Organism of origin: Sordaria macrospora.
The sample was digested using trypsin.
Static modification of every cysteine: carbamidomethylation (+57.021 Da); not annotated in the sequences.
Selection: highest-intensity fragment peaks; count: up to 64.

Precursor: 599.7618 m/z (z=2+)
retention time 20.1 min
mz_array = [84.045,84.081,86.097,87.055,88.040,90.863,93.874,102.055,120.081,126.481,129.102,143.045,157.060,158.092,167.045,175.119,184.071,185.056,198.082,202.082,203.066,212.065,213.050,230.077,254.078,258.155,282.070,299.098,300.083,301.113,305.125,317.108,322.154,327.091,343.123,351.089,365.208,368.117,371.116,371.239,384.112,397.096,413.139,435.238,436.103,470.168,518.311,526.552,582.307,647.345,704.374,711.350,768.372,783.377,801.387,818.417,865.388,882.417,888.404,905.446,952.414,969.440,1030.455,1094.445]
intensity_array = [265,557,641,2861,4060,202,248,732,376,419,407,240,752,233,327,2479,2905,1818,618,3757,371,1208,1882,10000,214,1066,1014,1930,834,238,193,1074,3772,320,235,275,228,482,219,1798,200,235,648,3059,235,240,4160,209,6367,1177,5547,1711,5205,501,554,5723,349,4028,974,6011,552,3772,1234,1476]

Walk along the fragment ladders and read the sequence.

In neutral form, the 2+ precursor at m/z 599.7618 has a mass of 1197.509 Da.

y ladder from the C-terminus, baseline water + proton = 19.018:
y1 175.119: +156.101 = R
y2 322.154: +147.035 = M(+15.99)
y3 435.238: +113.084 = L/I
y4 582.307: +147.069 = F
y5 711.350: +129.043 = E
y6 768.372: +57.022 = G
y7 882.417: +114.045 = N
y8 969.440: +87.023 = S
What is left from the last y ion to MH+: 229.08 = a gap (could be D + N, in either order)

b ladder as read from the N-terminus, with a proton (1.007) as the base:
b2 230.077: +229.070 = a gap (could be D + N, in either order)
b3 317.108: +87.031 = S

Reading, N- to C-terminus: [gap 229.070]SNGEFLM[+15.9949]R (unresolved stretches are given as masses). Read L as L or I.

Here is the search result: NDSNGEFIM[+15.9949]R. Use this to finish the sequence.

ND weighs 229.070, for the gap of 229.070.
The peptide's calculated mass is 1197.508 Da.

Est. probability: 0.99
Assignments: 84.045 is immonium E-H2O, 86.097 is immonium L/I, 87.055 is a_1, 88.040 is immonium D, 102.055 is immonium E, 120.081 is immonium F, 158.092 is y_1-NH3, 175.119 is y_1, 185.056 is int DS-H2O, 202.082 is a_2, 203.066 is int DS, 212.065 is b_2-H2O, 213.050 is b_2-NH3, 230.077 is b_2, 258.155 is y_2-CH4SO, 299.098 is b_3-H2O, 300.083 is b_3-NH3, 301.113 is int NGE, 305.125 is y_2-NH3, 317.108 is b_3, 322.154 is y_2, 371.239 is y_3-CH4SO, 413.139 is b_4-H2O, 435.238 is y_3, 518.311 is y_4-CH4SO, 582.307 is y_4, 704.374 is y_6-CH4SO, 711.350 is y_5, 768.372 is y_6, 818.417 is y_7-CH4SO, 865.388 is y_7-NH3, 882.417 is y_7, 905.446 is y_8-CH4SO, 952.414 is y_8-NH3, 969.440 is y_8